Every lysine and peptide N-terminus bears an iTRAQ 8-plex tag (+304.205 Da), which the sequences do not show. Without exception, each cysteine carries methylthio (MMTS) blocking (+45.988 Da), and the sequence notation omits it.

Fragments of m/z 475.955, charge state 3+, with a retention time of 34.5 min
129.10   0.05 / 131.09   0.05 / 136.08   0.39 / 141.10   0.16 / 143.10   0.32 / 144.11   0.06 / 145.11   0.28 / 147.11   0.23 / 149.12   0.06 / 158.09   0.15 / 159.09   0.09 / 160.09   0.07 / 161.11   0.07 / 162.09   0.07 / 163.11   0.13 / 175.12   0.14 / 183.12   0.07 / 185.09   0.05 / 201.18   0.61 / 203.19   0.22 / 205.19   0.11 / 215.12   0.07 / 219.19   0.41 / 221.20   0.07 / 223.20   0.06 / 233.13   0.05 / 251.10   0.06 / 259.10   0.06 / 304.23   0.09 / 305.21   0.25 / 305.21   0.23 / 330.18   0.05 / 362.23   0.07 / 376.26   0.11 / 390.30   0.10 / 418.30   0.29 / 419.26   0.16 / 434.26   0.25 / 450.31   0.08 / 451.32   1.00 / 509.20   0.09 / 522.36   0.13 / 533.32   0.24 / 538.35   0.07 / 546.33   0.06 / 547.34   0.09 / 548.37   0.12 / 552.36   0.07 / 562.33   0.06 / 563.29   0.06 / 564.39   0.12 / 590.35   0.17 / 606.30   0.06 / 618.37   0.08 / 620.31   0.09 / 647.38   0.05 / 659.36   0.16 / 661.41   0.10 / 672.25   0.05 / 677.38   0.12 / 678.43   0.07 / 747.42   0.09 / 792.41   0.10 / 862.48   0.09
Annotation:
y_1 +K: 451.32
y_3 +NL: 678.43
b_1 +I: 418.30
b_2 +D: 533.32
b_3 +G: 590.35
b_4 +S: 677.38
y_3-17: 661.41
b_4-18: 659.36
a_1: 390.30
cleaved tag: 305.21
Best candidate: IDGSANLK (near certain, 98%)
Modified residues: only the fixed ones; Molecular formula: C48[13C]14H108N16[15N]2O19; Theoretical neutral mass: 1424.8449 Da; Intensity explained: 27%; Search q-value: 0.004; Taxon: Homo sapiens

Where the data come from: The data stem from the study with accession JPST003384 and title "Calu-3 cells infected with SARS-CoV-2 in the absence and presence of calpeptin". The biological source of the sample is Homo sapiens. Sample conditions: strain: Calu-3; material: cells. Proteins were cut into peptides with trypsin. The instrument in this experiment was TripleTOF 5600.